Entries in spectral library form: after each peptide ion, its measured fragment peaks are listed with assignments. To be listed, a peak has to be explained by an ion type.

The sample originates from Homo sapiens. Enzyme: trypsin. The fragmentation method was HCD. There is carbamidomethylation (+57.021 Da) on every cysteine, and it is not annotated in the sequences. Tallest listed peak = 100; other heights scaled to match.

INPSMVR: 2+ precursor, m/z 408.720
(175.120 11) = y1
(185.092 3) = internal-PS
(200.140 4) = a2
(211.109 10) = b2-NH3
(228.135 15) = b2
(257.162 1) = y2-NH3
(274.188 3) = y2
(295.161 28) = y5^2
(298.124 1) = internal-PSM-H2O
(316.135 1) = internal-PSM
(405.231 5) = y3
(415.202 1) = internal-PSMV
(492.260 24) = y4
(571.308 3) = y5-H2O
(572.290 5) = y5-NH3
(589.315 100) = y5
(703.359 11) = y6
Assignment confidence: 0.90